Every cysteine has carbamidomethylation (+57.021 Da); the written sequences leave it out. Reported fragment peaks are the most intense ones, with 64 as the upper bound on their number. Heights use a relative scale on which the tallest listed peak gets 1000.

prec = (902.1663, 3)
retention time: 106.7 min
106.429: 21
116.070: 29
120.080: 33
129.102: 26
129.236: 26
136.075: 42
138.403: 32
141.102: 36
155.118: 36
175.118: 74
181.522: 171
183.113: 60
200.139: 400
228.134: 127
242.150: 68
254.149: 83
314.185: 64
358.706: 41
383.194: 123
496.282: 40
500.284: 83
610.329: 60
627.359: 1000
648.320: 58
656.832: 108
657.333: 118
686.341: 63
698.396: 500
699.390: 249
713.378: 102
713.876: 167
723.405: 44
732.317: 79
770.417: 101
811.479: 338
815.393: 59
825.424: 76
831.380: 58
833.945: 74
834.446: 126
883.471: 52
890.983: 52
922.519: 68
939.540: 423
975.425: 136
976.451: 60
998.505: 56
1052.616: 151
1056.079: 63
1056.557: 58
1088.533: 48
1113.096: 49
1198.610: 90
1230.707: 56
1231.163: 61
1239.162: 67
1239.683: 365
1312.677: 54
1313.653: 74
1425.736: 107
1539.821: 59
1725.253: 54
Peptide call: NIPGVELCKVDSLNLLQLAPGGALGR
Est. probability: 90%
Modifications: only the fixed ones
Formula: C118H202N34O36S
Calculated monoisotopic mass: 2703.4742 Da
Precursor mass error: +1.1 ppm
Share of listed intensity explained: 60%
Cleavages seen: 11 of 25
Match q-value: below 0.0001
Protein: Ribosomal protein RPL4 (RPL4, S8ESF3)
Residues: 256-281
Taxon: Toxoplasma gondii
Identified fragments: {"175.118": "y1", "627.359": "y7", "314.185": "y7^2+", "698.396": "y8", "811.479": "y9", "939.540": "y10", "1052.616": "y11", "1239.162": "y24^2+", "228.134": "b2", "610.329": "b6", "723.405": "b7", "1312.677": "b12", "656.832": "b12^2+", "1425.736": "b13", "713.378": "b13^2+", "883.471": "b16^2+", "922.519": "y10-NH3", "648.320": "b12-NH3^2+", "200.139": "a2", "242.150": "internal-LQ", "254.149": "internal-PGV", "383.194": "internal-PGVE", "657.333": "b12^2+ iso1", "713.876": "b13^2+ iso1"}

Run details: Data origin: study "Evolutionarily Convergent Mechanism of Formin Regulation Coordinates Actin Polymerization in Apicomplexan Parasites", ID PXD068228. The sample material stems from Toxoplasma gondii ME49. Sample conditions: strain: ME49; extract: in-gel tryptic digest. The protease here was trypsin. Recorded on Orbitrap Eclipse.